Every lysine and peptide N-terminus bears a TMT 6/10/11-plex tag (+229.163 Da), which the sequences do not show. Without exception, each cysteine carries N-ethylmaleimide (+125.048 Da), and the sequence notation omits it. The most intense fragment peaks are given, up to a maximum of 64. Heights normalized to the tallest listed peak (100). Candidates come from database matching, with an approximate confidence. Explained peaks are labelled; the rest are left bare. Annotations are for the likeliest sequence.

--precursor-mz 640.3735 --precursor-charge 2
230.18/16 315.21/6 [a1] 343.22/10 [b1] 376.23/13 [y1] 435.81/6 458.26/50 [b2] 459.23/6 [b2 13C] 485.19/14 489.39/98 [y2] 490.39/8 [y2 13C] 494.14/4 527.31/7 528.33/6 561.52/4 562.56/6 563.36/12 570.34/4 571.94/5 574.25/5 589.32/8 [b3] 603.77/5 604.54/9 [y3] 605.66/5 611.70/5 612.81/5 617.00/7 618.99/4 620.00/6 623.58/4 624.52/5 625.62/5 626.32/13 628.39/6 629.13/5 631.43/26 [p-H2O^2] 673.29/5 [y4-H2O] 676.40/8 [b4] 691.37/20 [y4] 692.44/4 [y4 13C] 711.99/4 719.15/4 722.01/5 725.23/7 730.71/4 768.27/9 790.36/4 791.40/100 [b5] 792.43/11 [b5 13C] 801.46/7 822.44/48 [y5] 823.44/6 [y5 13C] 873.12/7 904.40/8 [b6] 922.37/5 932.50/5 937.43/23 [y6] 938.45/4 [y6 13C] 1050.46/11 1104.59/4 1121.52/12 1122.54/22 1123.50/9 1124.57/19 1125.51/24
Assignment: LDMSDLK 99%
Elemental formula: C50[13C]8H100N10[15N]2O17S
Error: +5.1 ppm
Intensity explained: 59%
Bond coverage: 6 of 6
Neutral mass: 1278.732 Da

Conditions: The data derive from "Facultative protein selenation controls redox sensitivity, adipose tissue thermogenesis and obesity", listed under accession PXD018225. Species of origin: Mus musculus. Cleavage enzyme: trypsin. The peptide ions were fragmented by CID; the mass spectrometer was LTQ Orbitrap Velos. Low-resolution MS/MS; allow 0.5 m/z on fragment masses.